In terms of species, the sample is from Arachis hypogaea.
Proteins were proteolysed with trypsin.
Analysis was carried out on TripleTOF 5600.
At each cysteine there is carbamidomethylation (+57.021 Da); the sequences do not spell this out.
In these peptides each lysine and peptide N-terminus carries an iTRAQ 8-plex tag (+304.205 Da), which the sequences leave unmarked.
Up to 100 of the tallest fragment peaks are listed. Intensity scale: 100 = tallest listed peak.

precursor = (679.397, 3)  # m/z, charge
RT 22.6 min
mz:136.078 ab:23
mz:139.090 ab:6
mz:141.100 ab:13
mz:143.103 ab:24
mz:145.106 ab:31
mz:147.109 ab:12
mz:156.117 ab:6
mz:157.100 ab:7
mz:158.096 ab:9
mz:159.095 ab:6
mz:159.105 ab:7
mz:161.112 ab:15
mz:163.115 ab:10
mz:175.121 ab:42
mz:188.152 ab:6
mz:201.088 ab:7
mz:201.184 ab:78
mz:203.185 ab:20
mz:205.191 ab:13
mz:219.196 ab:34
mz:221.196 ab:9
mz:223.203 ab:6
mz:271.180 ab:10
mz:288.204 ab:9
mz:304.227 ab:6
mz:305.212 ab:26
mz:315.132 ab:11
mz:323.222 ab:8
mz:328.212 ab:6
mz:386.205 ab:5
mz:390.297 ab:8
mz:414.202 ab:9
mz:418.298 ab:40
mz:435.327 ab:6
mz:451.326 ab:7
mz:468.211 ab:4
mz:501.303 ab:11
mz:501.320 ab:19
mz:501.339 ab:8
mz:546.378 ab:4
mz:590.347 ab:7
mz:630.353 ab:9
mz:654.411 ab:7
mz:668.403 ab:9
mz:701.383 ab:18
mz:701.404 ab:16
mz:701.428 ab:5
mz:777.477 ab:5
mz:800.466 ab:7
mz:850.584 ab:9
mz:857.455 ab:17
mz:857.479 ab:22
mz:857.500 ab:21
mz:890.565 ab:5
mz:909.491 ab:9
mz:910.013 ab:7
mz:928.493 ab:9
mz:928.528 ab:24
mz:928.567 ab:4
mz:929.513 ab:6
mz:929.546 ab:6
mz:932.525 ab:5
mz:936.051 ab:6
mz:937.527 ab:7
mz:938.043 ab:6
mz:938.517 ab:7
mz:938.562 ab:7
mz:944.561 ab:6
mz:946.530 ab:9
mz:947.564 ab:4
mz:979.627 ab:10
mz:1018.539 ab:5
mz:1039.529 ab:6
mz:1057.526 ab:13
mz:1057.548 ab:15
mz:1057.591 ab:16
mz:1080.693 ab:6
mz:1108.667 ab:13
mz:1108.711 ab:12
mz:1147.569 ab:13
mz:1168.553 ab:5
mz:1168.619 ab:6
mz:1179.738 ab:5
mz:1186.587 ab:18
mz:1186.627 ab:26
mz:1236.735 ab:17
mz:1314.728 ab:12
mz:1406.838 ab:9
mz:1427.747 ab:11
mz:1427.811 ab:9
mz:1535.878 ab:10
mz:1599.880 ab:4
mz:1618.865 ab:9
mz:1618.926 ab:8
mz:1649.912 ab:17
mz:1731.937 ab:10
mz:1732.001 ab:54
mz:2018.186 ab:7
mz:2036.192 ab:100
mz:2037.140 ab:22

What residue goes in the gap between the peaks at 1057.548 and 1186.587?
Gap: 129.039 | Match: glutamate (E) | Residue mass: 129.043

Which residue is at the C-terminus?
Arginine (R)

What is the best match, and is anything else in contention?
LKEEAGVAENVIR
Estimated confidence: 0.99

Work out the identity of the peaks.
2036.19 -> precursor+, 1732.00 -> b11-NH3+, 175.12 -> y1+, 418.30 -> b1+, 305.21 -> tag ion, 928.53 -> y9+, 857.48 -> y8+, 501.32 -> y4+, 1186.59 -> y11+, 1649.91 -> b10+, 1236.74 -> b6+, 701.40 -> y6+, 1057.55 -> y10+, 1108.67 -> b4+, 271.18 -> y2-NH3+, 1535.88 -> b9+, 979.63 -> b3+, 288.20 -> y2+, 630.35 -> y5+, 1406.84 -> b8+, 668.40 -> b7++, 850.58 -> b2+, 158.10 -> y1-NH3+, 390.30 -> a1+, 1618.93 -> y12+, 800.47 -> y7+, 1039.53 -> y10-H2O+, 1168.62 -> y11-H2O+, 1179.74 -> b5+

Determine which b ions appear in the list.
b1, b2, b3, b4, b5, b6, b7, b8, b9 and b10.

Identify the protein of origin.
Peroxisomal and mitochondrial division factor (Ahy_A07g031388, A0A445C3P1), residues 229 to 241 (other genes whose proteins hold it: 3).

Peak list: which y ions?
y1, y2, y4, y5, y6, y7, y8, y9, y10, y11 and y12.